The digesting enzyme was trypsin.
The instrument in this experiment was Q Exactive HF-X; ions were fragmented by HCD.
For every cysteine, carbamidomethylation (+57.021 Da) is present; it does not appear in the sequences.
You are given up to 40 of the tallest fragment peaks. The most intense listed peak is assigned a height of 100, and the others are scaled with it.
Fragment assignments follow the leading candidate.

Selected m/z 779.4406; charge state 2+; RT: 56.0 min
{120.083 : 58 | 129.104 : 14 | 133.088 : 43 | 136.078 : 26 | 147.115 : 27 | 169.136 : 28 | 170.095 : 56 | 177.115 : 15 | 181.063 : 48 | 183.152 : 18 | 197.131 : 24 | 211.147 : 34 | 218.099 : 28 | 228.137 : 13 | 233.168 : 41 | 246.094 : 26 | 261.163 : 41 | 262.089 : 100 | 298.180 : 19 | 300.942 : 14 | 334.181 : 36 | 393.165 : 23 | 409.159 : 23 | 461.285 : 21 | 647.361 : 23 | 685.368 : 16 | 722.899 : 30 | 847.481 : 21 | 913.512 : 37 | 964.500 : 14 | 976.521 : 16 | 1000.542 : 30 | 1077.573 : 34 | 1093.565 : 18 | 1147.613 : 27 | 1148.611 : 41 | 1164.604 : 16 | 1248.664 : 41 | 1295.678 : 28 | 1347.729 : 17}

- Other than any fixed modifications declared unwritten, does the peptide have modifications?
  Nope.

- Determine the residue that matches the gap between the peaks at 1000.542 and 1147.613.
  For a gap of 147.071, the match is phenylalanine (F), with residue mass 147.068.

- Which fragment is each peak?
  immonium F 120.083; y1-18 129.104; y1 147.115; a2 183.152; b2 211.147; int. PVT 298.180; y13^2 722.899; y8 913.512; y9 1000.542; y10 1147.613; y11 1248.664; y12 1347.729

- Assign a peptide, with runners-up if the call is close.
  IPVTFSPELLNEAK - secure
Probably mixed in: NM[+15.9949]FATESIWNSIK (2+), giving b2 262.089; b3 409.159; y5 647.361; y7 847.481; y8 976.521; y9 1077.573; y10 1148.611; y11 1295.678